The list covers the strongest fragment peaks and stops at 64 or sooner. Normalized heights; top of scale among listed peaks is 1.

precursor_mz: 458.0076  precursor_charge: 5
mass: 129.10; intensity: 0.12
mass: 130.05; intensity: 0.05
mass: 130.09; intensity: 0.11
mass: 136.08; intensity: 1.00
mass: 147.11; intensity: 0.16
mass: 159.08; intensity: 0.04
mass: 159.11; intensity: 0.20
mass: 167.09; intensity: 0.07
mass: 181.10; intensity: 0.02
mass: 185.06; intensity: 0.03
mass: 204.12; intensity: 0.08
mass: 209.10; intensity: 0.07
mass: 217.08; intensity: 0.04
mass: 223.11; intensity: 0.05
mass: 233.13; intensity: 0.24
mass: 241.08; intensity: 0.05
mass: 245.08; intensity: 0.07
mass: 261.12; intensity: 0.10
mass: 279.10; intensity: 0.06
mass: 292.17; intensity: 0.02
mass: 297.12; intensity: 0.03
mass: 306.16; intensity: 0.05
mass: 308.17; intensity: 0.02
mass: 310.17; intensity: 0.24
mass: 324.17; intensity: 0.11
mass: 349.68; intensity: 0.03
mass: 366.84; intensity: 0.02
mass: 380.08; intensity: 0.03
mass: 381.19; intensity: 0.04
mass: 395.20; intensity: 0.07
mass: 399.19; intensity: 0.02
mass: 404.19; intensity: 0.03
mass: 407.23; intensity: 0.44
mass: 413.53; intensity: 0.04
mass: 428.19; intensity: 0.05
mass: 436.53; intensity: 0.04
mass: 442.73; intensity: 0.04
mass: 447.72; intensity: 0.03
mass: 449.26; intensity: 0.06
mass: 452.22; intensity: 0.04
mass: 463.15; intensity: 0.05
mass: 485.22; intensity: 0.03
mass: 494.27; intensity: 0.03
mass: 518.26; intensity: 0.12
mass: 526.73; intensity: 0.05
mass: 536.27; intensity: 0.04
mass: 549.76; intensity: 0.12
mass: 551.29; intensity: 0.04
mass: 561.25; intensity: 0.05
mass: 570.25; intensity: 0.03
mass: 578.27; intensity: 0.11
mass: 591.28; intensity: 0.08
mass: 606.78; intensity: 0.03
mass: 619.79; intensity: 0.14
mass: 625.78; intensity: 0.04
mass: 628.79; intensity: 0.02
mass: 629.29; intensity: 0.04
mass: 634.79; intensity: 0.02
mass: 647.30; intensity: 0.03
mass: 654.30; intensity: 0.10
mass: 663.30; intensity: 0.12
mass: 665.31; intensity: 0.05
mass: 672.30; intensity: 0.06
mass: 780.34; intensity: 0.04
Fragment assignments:
147.11: y1
310.17: y2
407.23: y3
204.12: y3++
536.27: y4
665.31: y5
780.34: y6
324.17: b3
395.20: b4
494.27: b5
549.76: b10++
366.84: b10+++
578.27: b11++
628.79: b12++
672.30: b13++
129.10: y1-H2O
130.09: y1-NH3
292.17: y2-H2O
518.26: y4-H2O
647.30: y5-H2O
306.16: b3-H2O
447.72: b8-H2O++
619.79: b12-H2O++
663.30: b13-H2O++
159.11: a2
159.08: GT internal
209.10: HA internal
217.08: DE-CO internal
233.13: PY-CO internal
245.08: DE internal
261.12: PY internal
279.10: YD internal
308.17: VHA internal
381.19: VH(cam)S internal
452.22: AVH(cam)S internal
136.08: Imm-Y
Possible peptides:
1. SVHAVH(cam)SHADGTSYDEEPYK: 25%
2. SVHAVHSH(cam)ADGTSYDEEPYK: 25%
3. SVH(cam)AVHSHADGTSYDEEPYK: 5%
4. (cam)-SVHAVHSHADGTSYDEEPYK: 5%
5. something unlisted: 40%
These differ only in where the modification sits.
Observed mass: 2285.002 Da

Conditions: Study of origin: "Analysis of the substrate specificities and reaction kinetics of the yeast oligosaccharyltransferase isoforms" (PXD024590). Sample source (organism): Saccharomyces cerevisiae. Immunopurified OST complexes (Ost4-1D4 tag) digested by FASP with trypsin; for site occupancy, peptides deglycosylated with EndoH; C18 ZipTip desalting; nanoLC C18 on Q Exactive, HCD data-dependent MS/MS (400–2000 m/z for occupancy, 800–2000 m/z for glycoprofiling). Recorded for this sample: strain: BY4742 derivative; material: purified oligosaccharyltransferase complex; genotype: OST3 complex only (ost6 deletion, OST3 overexpression, OST4-1D4 tag); extract: tryptic peptides, EndoH deglycosylated. The proteins had been digested by trypsin. Acquisition details: instrument Q Exactive, fragmentation HCD.